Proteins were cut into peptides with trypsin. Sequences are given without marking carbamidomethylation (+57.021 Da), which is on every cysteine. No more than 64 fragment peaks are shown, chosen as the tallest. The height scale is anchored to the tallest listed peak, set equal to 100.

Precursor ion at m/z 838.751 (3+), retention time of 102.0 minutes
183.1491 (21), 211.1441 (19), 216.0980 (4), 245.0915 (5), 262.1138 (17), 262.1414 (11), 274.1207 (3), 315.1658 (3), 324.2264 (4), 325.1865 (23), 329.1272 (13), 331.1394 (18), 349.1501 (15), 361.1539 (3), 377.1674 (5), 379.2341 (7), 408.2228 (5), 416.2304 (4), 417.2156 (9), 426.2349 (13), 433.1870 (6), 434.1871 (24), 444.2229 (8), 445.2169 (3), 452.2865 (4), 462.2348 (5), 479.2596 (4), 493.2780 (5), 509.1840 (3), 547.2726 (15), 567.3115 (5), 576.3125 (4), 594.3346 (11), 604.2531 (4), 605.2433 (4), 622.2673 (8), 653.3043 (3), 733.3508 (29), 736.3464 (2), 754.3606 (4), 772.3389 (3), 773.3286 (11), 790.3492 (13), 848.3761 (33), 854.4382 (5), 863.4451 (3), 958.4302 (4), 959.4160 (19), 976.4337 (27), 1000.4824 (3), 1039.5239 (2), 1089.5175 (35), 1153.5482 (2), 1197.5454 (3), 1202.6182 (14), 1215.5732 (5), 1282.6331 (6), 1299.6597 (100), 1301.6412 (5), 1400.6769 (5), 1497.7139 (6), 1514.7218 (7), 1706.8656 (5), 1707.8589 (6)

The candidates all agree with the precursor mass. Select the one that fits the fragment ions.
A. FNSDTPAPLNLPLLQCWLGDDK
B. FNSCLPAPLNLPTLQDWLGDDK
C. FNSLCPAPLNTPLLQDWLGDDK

C; FNSLCPAPLNTPLLQDWLGDDK. The counts of b and y ions that match are 7 for A, 15 for B and 18 for C.

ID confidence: very high
Ions assigned:
| m/z | ion |
|---|---|
| 1299.6597 | y11 |
| 1089.5175 | y9 |
| 848.3761 | y7 |
| 733.3508 | y6 |
| 976.4337 | y8 |
| 434.1871 | y4 |
| 325.1865 | internal-PLN |
| 183.1491 | internal-PL-CO |
| 211.1441 | internal-PL |
| 959.4160 | y8-NH3 |
| 331.1394 | b3-H2O |
| 262.1138 | b2 |
| 349.1501 | b3 |
| 547.2726 | y5 |
| 1202.6182 | y10 |
| 329.1272 | internal-CPA |
| 790.3492 | b7 |
| 426.2349 | internal-PLNT |
| 773.3286 | b7-NH3 |
| 262.1414 | y2 |
| 622.2673 | b5 |
| 444.2229 | b4-H2O |
| 1514.7218 | y13 |
| 379.2341 | internal-PAPL |
| 1497.7139 | y13-NH3 |
| 1707.8589 | y15-NH3 |
| 1282.6331 | y11-NH3 |
| 377.1674 | y3 |
| 493.2780 | internal-PAPLN |
| 1215.5732 | b11 |
| 854.4382 | y15-NH3 2+ |
| 245.0915 | b2-NH3 |
| 567.3115 | internal-PLLQD |
| 1706.8656 | y15-H2O |
| 462.2348 | b4 |
| 604.2531 | b5-H2O |
| 452.2865 | internal-PLLQ |
| 216.0980 | internal-NT |
| 605.2433 | b5-NH3 |
| 958.4302 | y8-H2O |
| 324.2264 | internal-PLL |
| 361.1539 | internal-SLC |
| 772.3389 | b7-H2O |
| 445.2169 | b4-NH3 |
| 315.1658 | internal-NSL |
| 274.1207 | internal-LC |
| 1000.4824 | b9 |